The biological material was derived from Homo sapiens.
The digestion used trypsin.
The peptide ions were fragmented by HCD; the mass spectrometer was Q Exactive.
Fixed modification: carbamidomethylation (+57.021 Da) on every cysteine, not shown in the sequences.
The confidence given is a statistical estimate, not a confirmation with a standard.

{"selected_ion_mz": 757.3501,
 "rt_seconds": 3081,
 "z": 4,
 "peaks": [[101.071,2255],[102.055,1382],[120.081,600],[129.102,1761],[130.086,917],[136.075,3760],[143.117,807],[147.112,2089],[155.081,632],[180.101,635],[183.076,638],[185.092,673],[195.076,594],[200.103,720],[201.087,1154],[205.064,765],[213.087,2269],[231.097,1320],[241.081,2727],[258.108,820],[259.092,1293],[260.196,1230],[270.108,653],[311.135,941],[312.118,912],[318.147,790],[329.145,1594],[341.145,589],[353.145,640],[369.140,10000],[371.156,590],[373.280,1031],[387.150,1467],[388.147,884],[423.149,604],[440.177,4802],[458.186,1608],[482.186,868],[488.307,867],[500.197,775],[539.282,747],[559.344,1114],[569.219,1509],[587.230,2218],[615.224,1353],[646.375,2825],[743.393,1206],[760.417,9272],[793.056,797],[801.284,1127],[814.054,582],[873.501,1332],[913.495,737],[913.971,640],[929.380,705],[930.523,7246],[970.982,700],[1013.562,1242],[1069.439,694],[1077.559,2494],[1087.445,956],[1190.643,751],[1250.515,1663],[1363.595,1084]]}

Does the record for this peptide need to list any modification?
Yes, namely oxidation on M19.

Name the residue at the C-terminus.
Residue: lysine (K).

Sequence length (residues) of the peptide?
28 residues in total.

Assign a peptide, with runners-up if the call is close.
EEQAEPDGTEDADKSAYLM(ox)GLNSADLLK [0.99]

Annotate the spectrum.
imm Q	101.071
a1	102.055
y1-H2O	129.102
y1-NH3	130.086
imm Y	136.075
y1	147.112
int AE-H2O	183.076
int PD-CO	185.092
int QA	200.103
int AE	201.087
int M(ox)G	205.064
int PD	213.087
a2	231.097
b2-H2O	241.081
int EQ	258.108
b2	259.092
y2	260.196
int PDG	270.108
int EQA-H2O	311.135
int LM(ox)G	318.147
int EQA	329.145
b3-H2O	369.140
int PDGT	371.156
y3	373.280
b3	387.150
int NSAD	388.147
b4-H2O	440.177
b4	458.186
y4	488.307
int PDGTE	500.197
y10 2+	539.282
y5	559.344
b5-H2O	569.219
b5	587.230
int PDGTED	615.224
y6	646.375
y7-NH3	743.393
y7	760.417
y23 3+	814.054
y8	873.501
y9-NH3	913.495
y9	930.523
y18 2+	970.982
y10-CH4SO	1013.562
y10	1077.559
y11	1190.643

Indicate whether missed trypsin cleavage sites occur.
Uncut after K14; total 1.

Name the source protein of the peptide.
Myosin-6 (MYH6, P13533), residues 371 to 398.

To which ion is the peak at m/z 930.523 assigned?
Identity of m/z 930.523: y9 - the last 9 residues (GLNSADLLK), charge 1+.